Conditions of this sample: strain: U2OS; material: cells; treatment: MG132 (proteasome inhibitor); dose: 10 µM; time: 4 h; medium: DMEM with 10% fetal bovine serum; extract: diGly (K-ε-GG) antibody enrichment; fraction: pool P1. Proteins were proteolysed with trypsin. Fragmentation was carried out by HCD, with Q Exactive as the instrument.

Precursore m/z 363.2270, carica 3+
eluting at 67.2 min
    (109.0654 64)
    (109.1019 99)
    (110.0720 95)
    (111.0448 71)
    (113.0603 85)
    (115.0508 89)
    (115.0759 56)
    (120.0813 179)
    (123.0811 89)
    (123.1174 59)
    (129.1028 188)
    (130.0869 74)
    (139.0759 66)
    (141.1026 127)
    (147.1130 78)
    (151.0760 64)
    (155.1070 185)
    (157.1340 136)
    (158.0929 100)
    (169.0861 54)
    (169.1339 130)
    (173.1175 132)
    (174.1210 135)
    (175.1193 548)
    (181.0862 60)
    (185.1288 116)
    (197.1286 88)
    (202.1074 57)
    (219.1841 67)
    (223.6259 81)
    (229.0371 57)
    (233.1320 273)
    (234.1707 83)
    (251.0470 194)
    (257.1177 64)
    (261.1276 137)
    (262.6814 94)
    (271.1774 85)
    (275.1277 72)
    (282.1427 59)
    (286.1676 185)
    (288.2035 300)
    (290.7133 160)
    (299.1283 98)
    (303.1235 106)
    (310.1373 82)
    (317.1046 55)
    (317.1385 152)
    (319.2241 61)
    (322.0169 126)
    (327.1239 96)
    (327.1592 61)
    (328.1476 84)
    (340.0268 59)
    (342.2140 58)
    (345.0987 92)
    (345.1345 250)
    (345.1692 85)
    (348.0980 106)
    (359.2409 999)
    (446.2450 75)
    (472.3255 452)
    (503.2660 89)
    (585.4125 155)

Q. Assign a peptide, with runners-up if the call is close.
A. M[+15.9949]LK[+114.0429]LLALR [confident]

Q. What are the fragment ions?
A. [(359.2409, "y3"), (175.1193, "y1"), (472.3255, "y4"), (288.2035, "y2"), (233.1320, "a2"), (585.4125, "y5"), (261.1276, "b2"), (158.0929, "y1-17"), (503.2660, "b3"), (197.1286, "b2-64"), (271.1774, "y2-17"), (342.2140, "y3-17")]

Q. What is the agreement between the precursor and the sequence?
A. Calculated m/z: 363.2267; error: +0.8 ppm.

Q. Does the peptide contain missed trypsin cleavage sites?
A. No.

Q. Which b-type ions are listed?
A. b2 and b3.